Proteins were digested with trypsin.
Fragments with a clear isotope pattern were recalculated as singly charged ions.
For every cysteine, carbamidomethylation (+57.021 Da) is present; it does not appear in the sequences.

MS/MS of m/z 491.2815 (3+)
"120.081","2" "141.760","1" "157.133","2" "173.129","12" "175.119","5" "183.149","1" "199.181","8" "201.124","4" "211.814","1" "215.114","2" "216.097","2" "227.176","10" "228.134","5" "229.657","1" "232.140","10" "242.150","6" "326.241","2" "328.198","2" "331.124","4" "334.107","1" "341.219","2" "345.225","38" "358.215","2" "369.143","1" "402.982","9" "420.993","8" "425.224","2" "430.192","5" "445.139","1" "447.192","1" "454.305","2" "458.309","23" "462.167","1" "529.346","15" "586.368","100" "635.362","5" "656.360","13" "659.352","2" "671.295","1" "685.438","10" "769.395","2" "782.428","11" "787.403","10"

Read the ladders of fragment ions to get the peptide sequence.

Precursor m/z 491.2815 at 3+ works out to 1470.823 Da neutral mass.

From a start of water plus a proton (19.018), the y ions read from the C-terminal end:
y1 175.119: +156.101 = R
y2 232.140: +57.021 = G
y3 345.225: +113.085 = L/I
y4 458.309: +113.084 = L/I
y5 529.346: +71.037 = A
y6 586.368: +57.022 = G
y7 685.438: +99.070 = V
Intact peptide (MH+) less the final y ion: 786.39 = a gap (residues unknown)

Reading from the N-terminal end, the b series starts at a proton (1.007):
b2 227.176: +226.169 = tentatively L/I + L/I
b3 326.241: +99.065 = V
b4 454.305: +128.064 = Q
b6 656.360: +202.055 = a gap, perhaps D + S
b7 787.403: +131.043 = M

These singly charged ions give only part of the sequence: [226.169]VQ[202.055]MVGALLGR. Read L as L or I.

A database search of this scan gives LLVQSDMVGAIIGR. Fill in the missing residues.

226.169: LL, 226.168 by calculation
202.055: SD, 202.059 by calculation
Whole peptide: calculated 1470.823 Da, measured 1470.823.

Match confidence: firm
Identified fragments:
* 175.119 = y1
* 199.181 = a2
* 215.114 = y2-NH3
* 216.097 = internal QS
* 227.176 = b2
* 228.134 = internal VQ
* 229.657 = y4++
* 232.140 = y2
* 242.150 = internal GAI
* 326.241 = b3
* 328.198 = y3-NH3
* 331.124 = internal QSD
* 334.107 = internal SDM
* 341.219 = internal LVQ
* 345.225 = y3
* 430.192 = internal VQSD
* 454.305 = b4
* 458.309 = y4
* 462.167 = internal QSDM
* 529.346 = y5
* 586.368 = y6
* 656.360 = b6
* 685.438 = y7
* 769.395 = b7-H2O
* 787.403 = b7